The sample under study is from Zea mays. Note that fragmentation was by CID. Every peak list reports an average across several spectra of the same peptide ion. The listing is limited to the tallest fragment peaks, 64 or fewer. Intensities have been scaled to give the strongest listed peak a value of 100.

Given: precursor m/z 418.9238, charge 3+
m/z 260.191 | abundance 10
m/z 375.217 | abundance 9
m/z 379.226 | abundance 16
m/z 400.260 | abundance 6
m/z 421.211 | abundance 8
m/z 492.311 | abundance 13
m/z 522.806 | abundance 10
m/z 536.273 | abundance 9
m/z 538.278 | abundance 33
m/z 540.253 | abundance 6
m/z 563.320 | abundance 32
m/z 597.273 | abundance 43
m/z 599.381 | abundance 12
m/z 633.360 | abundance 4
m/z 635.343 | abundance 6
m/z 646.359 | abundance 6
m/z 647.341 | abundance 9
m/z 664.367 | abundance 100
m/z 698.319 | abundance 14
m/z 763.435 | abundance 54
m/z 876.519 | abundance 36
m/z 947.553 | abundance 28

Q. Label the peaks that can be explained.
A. y(5) (664.367), y(6) (763.435), y(7) (876.519), y(4) (563.320), y(8) (947.553), b(4) (379.226), b(5) (492.311), y(9) 2+ (522.806), y(5)-NH3 (647.341), internal TYR (421.211), y(3) (400.260), y(5)-H2O (646.359)

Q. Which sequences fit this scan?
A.
  PLPALVTYRPK, high, 99%

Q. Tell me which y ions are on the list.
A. y3, y4, y5, y6, y7, y8 and y9.

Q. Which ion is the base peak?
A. Ion y(5) is the peak at m/z 664.367: the last 5 residues (TYRPK), charge 1+.

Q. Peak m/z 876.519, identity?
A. It is y(7) at m/z 876.519: the last 7 residues (LVTYRPK), charge 1+.